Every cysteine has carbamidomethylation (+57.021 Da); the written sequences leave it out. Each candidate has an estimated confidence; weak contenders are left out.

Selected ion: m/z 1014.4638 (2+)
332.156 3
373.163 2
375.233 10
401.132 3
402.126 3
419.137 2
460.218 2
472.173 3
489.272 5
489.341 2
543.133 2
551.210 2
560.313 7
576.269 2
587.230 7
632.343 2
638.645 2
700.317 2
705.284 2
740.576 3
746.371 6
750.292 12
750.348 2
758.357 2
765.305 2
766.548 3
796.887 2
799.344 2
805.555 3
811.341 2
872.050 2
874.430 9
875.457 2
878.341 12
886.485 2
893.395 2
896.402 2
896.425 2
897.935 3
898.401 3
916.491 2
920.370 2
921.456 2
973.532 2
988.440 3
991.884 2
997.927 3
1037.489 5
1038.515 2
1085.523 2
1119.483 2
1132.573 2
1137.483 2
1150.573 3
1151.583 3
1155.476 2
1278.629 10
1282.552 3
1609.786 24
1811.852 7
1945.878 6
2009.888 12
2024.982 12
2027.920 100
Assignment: SESDPAYQLYQDAANSLR (confidence 0.99)
Mods: none; Formula: C86H130N24O33; Precursor mass error: -5.0 ppm; Cleavages seen: 11 of 17; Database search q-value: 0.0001; From protein: Protein disulfide-isomerase A4 (PDIA4, Q29RV1); Position in protein: 313-330; Precursor neutral mass: 2026.913 Da; Order not shown by the fragments: S1-E2, S3-D4, P5-A6, D12-A13, S16-R18
Peak assignments:
332.156 3 internal PAY
373.163 2 unassigned
375.233 10 y3
401.132 3 b4-18
402.126 3 unassigned
419.137 2 b4
460.218 2 internal PAYQ
472.173 3 unassigned
489.272 5 y4
489.341 2 unassigned
543.133 2 unassigned
551.210 2 unassigned
560.313 7 y5
576.269 2 unassigned
587.230 7 b6
632.343 2 unassigned
638.645 2 unassigned
700.317 2 unassigned
705.284 2 unassigned
740.576 3 unassigned
746.371 6 y7
750.292 12 b7
750.348 2 unassigned
758.357 2 unassigned
765.305 2 unassigned
766.548 3 unassigned
796.887 2 y14-17(2+)
799.344 2 unassigned
805.555 3 unassigned
811.341 2 unassigned
872.050 2 unassigned
874.430 9 y8
875.457 2 unassigned
878.341 12 b8
886.485 2 unassigned
893.395 2 unassigned
896.402 2 unassigned
896.425 2 unassigned
897.935 3 unassigned
898.401 3 unassigned
916.491 2 unassigned
920.370 2 unassigned
921.456 2 unassigned
973.532 2 unassigned
988.440 3 unassigned
991.884 2 unassigned
997.927 3 unassigned
1037.489 5 y9
1038.515 2 unassigned
1085.523 2 unassigned
1119.483 2 unassigned
1132.573 2 y10-18
1137.483 2 b10-17
1150.573 3 y10
1151.583 3 y10 iso1
1155.476 2 unassigned
1278.629 10 y11
1282.552 3 b11
1609.786 24 y14
1811.852 7 y16
1945.878 6 unassigned
2009.888 12 unassigned
2024.982 12 unassigned
2027.920 100 precursor

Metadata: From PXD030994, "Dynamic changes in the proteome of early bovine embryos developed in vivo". Sample source (organism): Bos taurus. Sample conditions: strain: Holstein (donor dams); material: pooled embryos; setting: developed in vivo; time: blastocyst. The digest was prepared with trypsin. Mass spectrometer used: timsTOF Pro.